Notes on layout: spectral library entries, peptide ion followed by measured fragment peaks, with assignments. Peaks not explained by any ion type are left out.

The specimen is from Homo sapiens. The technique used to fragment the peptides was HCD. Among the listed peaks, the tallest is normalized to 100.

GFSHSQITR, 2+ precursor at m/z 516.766
110.0722 = 26 [imm(H)]
120.0816 = 29 [imm(F)]
158.0929 = 6 [y1-NH3]
175.1198 = 23 [y1]
177.1031 = 36 [a2]
197.1041 = 10 [int SH-CO]
205.0982 = 12 [b2]
207.0890 = 5 [int SH-H2O]
216.0990 = 7 [int SQ]
225.0993 = 32 [int SH]
259.1412 = 5 [y2-NH3]
274.1196 = 2 [b3-H2O]
276.1669 = 9 [y2]
294.1203 = 4 [int SHS-H2O]
312.1309 = 2 [int SHS]
329.1829 = 2 [int SQI]
362.1998 = 13 [y6-H2O++]
371.2043 = 22 [y6++]
372.2253 = 2 [y3-NH3]
389.2526 = 11 [y3]
401.1929 = 6 [a4]
405.7170 = 15 [y7-H2O++]
411.1783 = 2 [b4-H2O]
414.7211 = 15 [y7++]
429.1933 = 2 [b4]
507.7648 = 8 [parent-H2O++]
586.3350 = 8 [y5-H2O]
604.3443 = 100 [y5]
723.3946 = 2 [y6-H2O]
741.4033 = 27 [y6]
810.4238 = 5 [y7-H2O]
828.4346 = 33 [y7]
P(correct): 99%

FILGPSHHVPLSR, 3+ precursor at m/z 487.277
110.0714 = 7 [imm(H)]
120.0809 = 100 [imm(F)]
175.1189 = 14 [y1]
183.1132 = 4 [int LS-H2O]
201.1234 = 5 [int LS]
233.1649 = 99 [a2]
261.1604 = 27 [b2]
423.2401 = 18 [y7++]
472.2879 = 50 [y4]
515.2837 = 20 [y9++]
543.7929 = 67 [y10++]
571.3532 = 16 [y5]
600.3358 = 94 [y11++]
708.4124 = 48 [y6]
845.4753 = 5 [y7]
P(correct): 99%

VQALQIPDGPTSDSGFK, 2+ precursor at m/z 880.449
120.0812 = 2 [imm(F)]
129.1022 = 2 [y1-H2O]
130.0871 = 1 [y1-NH3]
147.1125 = 2 [y1]
185.1278 = 2 [int AL]
200.1380 = 1 [a2]
211.1063 = 1 [b2-NH3]
228.1335 = 17 [b2]
242.1491 = 7 [int LQ]
299.1712 = 22 [b3]
313.1873 = 13 [int QAL]
355.2335 = 1 [int LQI]
384.2599 = 2 [a4]
412.2540 = 12 [b4]
426.2686 = 4 [int ALQI]
438.2341 = 5 [y4]
441.2465 = 4 [int QALQ]
523.2864 = 7 [b5-NH3]
540.3132 = 9 [b5]
640.2896 = 2 [y6]
653.3958 = 7 [b6]
838.3883 = 5 [y8]
877.4088 = 2 [y9-H2O]
895.4151 = 24 [y9]
1010.4468 = 4 [y10]
1089.4912 = 7 [y11-H2O]
1107.4943 = 100 [y11]
1220.5737 = 17 [y12]
1331.6063 = 6 [y13-NH3]
1348.6328 = 6 [y13]
1461.7079 = 2 [y14]
1532.7467 = 4 [y15]
P(correct): 99%

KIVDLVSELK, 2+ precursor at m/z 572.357
129.1035 = 100 [y1-H2O]
130.0880 = 6 [y1-NH3]
147.1142 = 15 [y1]
185.1658 = 3 [int IV-CO]
201.1255 = 3 [int DL-CO]
213.1631 = 5 [int IV]
224.1788 = 4 [b2-H2O]
225.1617 = 4 [b2-NH3]
229.1198 = 3 [int DL]
242.1890 = 7 [b2]
260.1984 = 28 [y2]
328.1891 = 19 [int IVD]
341.2582 = 4 [b3]
371.2307 = 4 [y3-H2O]
389.2418 = 6 [y3]
429.2372 = 4 [int LVSE]
476.2745 = 24 [y4]
563.8433 = 15 [parent-NH3++]
569.3731 = 4 [b5]
575.3443 = 8 [y5]
688.4326 = 20 [y6]
803.4559 = 30 [y7]
884.5217 = 5 [b8]
902.5241 = 87 [y8]
1015.6093 = 29 [y9]
P(correct): 99%

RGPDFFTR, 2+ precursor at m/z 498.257
112.0872 = 8 [imm(R-NH3)]
120.0810 = 24 [imm(F)]
157.1084 = 19 [y1-H2O]
158.0925 = 15 [y1-NH3]
175.1191 = 45 [y1]
197.1033 = 9 [b2-NH3]
213.0872 = 2 [int PD]
249.1236 = 2 [int FT]
259.1403 = 20 [y2-NH3]
276.1658 = 3 [y2]
391.6938 = 3 [y6++]
406.2099 = 3 [y3-NH3]
409.1830 = 20 [b4-NH3]
423.2349 = 3 [y3]
426.2095 = 97 [b4]
489.2515 = 12 [parent-H2O++]
489.7443 = 96 [parent-NH3++]
552.2912 = 3 [y4-H2O]
556.2520 = 6 [b5-NH3]
570.3041 = 100 [y4]
573.2792 = 26 [b5]
685.3258 = 7 [y5]
692.3523 = 12 [a6]
703.3197 = 2 [b6-NH3]
720.3459 = 32 [b6]
782.3830 = 16 [y6]
793.3990 = 11 [a7]
803.3875 = 8 [b7-H2O]
804.3752 = 3 [b7-NH3]
821.3958 = 20 [b7]
839.4042 = 43 [y7]
P(correct): 99%